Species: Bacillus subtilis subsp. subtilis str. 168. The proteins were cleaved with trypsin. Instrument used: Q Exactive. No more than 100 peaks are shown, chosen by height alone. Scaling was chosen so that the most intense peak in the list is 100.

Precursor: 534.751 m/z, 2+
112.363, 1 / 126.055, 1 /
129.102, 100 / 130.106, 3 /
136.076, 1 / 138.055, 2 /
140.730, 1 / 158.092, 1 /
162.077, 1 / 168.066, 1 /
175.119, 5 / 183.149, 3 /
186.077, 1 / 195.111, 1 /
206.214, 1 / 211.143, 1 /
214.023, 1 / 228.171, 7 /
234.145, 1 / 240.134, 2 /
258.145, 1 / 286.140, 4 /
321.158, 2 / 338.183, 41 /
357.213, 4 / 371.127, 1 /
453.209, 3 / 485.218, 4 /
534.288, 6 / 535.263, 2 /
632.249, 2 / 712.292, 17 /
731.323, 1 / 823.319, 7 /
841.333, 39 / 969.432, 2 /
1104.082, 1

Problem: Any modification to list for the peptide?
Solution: No.

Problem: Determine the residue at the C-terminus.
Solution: Arginine (R)

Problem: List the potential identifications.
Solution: VKEGSDDYR
Match probability: 0.99

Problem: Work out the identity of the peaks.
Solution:
| m/z | ion |
|---|---|
| 175.119 | y1 |
| 338.183 | y2 |
| 453.209 | y3 |
| 712.292 | y6 |
| 841.333 | y7 |
| 969.432 | y8 |
| 485.218 | y8(2+) |
| 228.171 | b2 |
| 357.213 | b3 |
| 731.323 | b7 |
| 158.092 | y1-NH3 |
| 321.158 | y2-NH3 |
| 823.319 | y7-H2O |
| 211.143 | b2-NH3 |
| 240.134 | int. KE-H2O |
| 258.145 | int. KE |
| 136.076 | immonium Y |

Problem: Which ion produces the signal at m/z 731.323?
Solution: That peak, m/z 731.323, is b7: the first 7 residues (VKEGSDD), charge 1+.

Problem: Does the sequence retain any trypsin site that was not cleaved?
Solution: 1 (after K2).

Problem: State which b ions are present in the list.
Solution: b2, b3 and b7.